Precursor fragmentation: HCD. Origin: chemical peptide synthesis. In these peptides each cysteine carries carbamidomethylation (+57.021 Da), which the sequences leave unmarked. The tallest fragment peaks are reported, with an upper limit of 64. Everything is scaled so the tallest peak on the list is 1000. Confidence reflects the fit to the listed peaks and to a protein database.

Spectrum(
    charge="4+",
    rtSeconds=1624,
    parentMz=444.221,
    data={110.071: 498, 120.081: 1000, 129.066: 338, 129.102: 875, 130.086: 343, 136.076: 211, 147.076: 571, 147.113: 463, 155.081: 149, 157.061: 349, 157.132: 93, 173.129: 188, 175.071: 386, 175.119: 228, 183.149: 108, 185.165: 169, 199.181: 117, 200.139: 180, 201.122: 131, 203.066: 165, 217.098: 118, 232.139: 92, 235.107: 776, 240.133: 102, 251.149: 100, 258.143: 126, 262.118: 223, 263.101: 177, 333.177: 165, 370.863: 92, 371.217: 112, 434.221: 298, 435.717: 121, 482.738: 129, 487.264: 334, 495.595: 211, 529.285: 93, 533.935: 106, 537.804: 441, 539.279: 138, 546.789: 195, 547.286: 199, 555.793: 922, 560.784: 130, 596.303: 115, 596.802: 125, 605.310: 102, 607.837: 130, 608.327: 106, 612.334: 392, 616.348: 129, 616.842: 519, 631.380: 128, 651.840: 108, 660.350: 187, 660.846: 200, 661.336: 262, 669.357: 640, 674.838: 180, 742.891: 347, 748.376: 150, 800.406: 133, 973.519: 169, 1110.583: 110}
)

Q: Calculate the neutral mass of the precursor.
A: The calculation (m/z − 1.00728) × 4 returns 1772.855 Da.

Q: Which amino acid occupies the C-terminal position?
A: K = lysine.

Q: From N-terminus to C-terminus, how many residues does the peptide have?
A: 15 amino acid residues.

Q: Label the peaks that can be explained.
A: 147.113 -> y1 +K | 333.177 -> y3 +GE | 434.221 -> y4 +T | 973.519 -> y8 | 487.264 -> y8++ | 1110.583 -> y9 +H | 555.793 -> y9++ | 370.863 -> y9+++ | 612.334 -> y10++ +I | 669.357 -> y11++ +N | 742.891 -> y12++ +F | 495.595 -> y12+++ | 800.406 -> y13++ +D | 533.935 -> y13+++ | 175.071 -> b2 +SS | 129.102 -> y1-H2O | 130.086 -> y1-NH3 | 258.143 -> y2-H2O | 546.789 -> y9-H2O++ | 660.350 -> y11-H2O++ | 660.846 -> y11-NH3++ | 157.061 -> b2-H2O | 147.076 -> a2 | 203.066 -> SD internal | 235.107 -> DF-CO internal | 251.149 -> IH internal | 262.118 -> FN internal | 263.101 -> DF internal | 110.071 -> imm H | 120.081 -> imm F | 547.286 -> y9-H2O++ 13C

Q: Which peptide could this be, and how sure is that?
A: SSDFNIHFRVHTGEK (confidence 99%)

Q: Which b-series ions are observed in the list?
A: b2.

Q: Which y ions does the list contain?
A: y1, y3, y4, y8, y9, y10, y11, y12 and y13.

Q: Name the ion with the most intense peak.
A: At m/z 120.081 the ion is imm F, which denotes the immonium ion of phenylalanine.

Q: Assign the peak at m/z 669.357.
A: m/z 669.357 corresponds to y11++, i.e. the last 11 residues (NIHFRVHTGEK), charge 2+.